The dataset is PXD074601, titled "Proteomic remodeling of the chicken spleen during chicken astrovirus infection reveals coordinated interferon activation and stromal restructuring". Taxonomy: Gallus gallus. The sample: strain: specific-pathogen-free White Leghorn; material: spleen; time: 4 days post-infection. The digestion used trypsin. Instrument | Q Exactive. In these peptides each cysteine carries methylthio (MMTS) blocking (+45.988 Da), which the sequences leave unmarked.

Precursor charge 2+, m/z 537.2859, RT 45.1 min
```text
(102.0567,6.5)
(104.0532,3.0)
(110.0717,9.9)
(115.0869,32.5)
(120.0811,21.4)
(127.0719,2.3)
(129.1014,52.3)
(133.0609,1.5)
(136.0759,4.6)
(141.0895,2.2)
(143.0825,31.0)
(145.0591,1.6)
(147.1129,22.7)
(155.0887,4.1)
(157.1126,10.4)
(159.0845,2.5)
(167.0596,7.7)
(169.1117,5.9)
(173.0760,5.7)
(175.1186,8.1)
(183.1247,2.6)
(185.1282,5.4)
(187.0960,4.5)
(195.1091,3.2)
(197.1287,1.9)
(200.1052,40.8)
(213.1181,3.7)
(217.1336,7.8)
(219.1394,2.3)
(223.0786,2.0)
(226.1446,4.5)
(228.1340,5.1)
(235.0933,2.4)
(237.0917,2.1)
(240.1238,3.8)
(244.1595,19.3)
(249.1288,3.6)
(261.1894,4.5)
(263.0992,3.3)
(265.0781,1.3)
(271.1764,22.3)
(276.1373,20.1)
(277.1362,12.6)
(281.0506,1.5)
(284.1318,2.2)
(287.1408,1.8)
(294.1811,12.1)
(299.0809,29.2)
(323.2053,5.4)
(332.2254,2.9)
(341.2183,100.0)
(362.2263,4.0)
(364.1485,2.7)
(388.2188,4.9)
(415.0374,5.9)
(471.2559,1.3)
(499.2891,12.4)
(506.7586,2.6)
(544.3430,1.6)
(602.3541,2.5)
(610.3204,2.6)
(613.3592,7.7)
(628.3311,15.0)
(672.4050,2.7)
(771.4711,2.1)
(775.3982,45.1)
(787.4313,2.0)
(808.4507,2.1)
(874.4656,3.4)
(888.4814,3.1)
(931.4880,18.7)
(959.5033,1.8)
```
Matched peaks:
147.11 → y1 +K
341.22 → y3 +PP
499.29 → y5 +SA
628.33 → y6 +E
775.40 → y7 +F
874.47 → y8 +V
931.49 → y9 +G
143.08 → b2 +AA
200.11 → b3 +G
129.10 → y1-18
323.21 → y3-18
610.32 → y6-18
115.09 → a2
228.13 → int(AGV)
364.15 → int(FES)
120.08 → imm(F)
Sequences that fit:
#1 AAGVFESAPPK (0.99)
Modified residues: none | Chemical formula: C49H76N12O15 | Calculated mass: 1072.5553 Da | Error: +1.8 ppm | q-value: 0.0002 | Protein: Cytochrome c oxidase subunit 6C (COX6C, A0A8V0YCL9) | Residues: 92-102 | Neutral mass: 1072.557 Da | Order not fixed by the main ion series: S7-A8